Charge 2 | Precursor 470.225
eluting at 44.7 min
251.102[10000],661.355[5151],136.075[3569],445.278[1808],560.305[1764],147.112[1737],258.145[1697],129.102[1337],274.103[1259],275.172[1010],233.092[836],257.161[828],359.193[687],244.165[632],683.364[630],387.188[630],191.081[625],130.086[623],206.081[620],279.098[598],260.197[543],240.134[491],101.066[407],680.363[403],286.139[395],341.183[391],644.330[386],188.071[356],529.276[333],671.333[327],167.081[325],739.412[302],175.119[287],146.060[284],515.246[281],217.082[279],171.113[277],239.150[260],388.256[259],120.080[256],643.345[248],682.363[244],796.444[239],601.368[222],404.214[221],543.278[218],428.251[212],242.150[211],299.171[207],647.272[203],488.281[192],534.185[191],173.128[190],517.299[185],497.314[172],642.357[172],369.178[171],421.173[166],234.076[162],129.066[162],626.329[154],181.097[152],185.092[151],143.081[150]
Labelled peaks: 147.112 = y1+ +K, 275.172 = y2+ +Q, 388.256 = y3+ +L, 445.278 = y4+ +G, 560.305 = y5+ +D, 661.355 = y6+ +T, 279.098 = b2+ +DY, 129.102 = y1-H2O+, 130.086 = y1-NH3+, 257.161 = y2-H2O+, 258.145 = y2-NH3+, 428.251 = y4-NH3+, 543.278 = y5-NH3+, 643.345 = y6-H2O+, 644.330 = y6-NH3+, 534.185 = b5-H2O+, 647.272 = b6-H2O+, 251.102 = a2+, 171.113 = internal-GL, 217.082 = internal-TD, 242.150 = internal-LQ, 274.103 = internal-TDG, 286.139 = internal-DGL, 299.171 = internal-GLQ, 387.188 = internal-TDGL, 136.075 = imm(Y)
Suggested sequence: DYTDGLQK 99%
Theoretical neutral mass: 938.4345 Da
Matched intensity: 74%
Bonds covered: 6 of 7
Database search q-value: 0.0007
From protein: Uncharacterized protein (g.16029, A0A1B6GEX7)
Position in protein: 108-115
Measured neutral mass: 938.435 Da
Residues the ladder does not order: D1-Y2

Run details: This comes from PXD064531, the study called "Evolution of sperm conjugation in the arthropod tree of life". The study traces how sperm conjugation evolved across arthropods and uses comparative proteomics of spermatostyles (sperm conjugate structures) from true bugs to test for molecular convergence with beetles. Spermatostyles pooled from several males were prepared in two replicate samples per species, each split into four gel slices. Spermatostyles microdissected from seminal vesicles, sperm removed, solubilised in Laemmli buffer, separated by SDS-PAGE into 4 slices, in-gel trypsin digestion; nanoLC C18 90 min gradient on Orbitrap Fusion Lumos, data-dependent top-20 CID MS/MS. The enzyme used for digestion was trypsin. Spectra from Orbitrap Fusion Lumos.